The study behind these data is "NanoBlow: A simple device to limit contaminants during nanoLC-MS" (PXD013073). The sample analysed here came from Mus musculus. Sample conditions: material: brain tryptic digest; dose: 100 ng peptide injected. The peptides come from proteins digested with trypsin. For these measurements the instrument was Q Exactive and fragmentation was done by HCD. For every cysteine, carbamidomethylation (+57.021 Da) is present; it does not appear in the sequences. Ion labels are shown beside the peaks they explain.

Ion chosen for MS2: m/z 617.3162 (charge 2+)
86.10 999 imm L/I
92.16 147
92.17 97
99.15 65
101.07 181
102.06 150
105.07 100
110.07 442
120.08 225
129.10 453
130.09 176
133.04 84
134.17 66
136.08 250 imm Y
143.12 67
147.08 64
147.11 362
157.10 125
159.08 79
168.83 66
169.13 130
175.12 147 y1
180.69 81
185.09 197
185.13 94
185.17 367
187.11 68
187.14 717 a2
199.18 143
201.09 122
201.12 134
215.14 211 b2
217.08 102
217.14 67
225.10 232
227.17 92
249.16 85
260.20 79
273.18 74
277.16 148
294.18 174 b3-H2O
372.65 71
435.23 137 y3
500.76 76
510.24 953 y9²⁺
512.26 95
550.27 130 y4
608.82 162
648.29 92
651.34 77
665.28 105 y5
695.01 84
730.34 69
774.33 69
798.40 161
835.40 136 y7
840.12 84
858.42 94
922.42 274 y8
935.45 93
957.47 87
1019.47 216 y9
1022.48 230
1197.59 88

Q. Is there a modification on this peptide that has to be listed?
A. No.

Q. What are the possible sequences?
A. TLPSGLDDYPR
Match confidence: 99%

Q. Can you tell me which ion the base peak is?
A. The identity of the m/z 86.10 peak is imm L/I: the immonium ion of leucine or isoleucine.

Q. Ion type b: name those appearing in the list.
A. b2.

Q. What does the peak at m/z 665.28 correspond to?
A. m/z 665.28 is assigned as y5, that is, the last 5 residues (DDYPR), charge 1+.

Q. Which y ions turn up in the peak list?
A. y1, y3, y4, y5, y7, y8 and y9.